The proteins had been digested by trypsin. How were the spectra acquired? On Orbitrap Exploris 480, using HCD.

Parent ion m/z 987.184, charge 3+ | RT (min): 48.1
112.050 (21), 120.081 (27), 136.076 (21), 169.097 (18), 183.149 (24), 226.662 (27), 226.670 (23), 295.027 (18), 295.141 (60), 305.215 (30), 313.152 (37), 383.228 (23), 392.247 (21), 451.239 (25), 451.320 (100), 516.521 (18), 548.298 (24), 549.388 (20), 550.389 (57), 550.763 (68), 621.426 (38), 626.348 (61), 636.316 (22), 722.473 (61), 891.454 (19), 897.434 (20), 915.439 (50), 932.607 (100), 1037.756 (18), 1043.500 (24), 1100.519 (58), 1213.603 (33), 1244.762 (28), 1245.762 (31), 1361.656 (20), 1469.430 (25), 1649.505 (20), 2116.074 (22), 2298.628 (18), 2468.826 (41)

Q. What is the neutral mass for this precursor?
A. The neutral mass is 2958.530 Da, from (m/z − 1.00728) × 3.

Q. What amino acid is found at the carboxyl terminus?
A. Lysine, written K.

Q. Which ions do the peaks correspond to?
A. 451.32 y1, 550.39 y2, 621.43 y3, 722.47 y4, 932.61 y6, 1244.76 y9, 392.25 b1, 626.35 b3, 915.44 b6, 1043.50 b7, 1100.52 b8, 1213.60 b9, 897.43 b6-18, 169.10 internal-AP, 295.14 internal-PSQ-18, 313.15 internal-PSQ, 383.23 internal-PITA, 120.08 F immonium, 305.22 intact tag, 1245.76 y9 13C

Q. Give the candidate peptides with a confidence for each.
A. [+304.2071]-SSFSSDQGLGESSAAPSQPITAVK[+304.2071]
Match confidence: 0.99

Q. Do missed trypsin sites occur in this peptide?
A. It has none.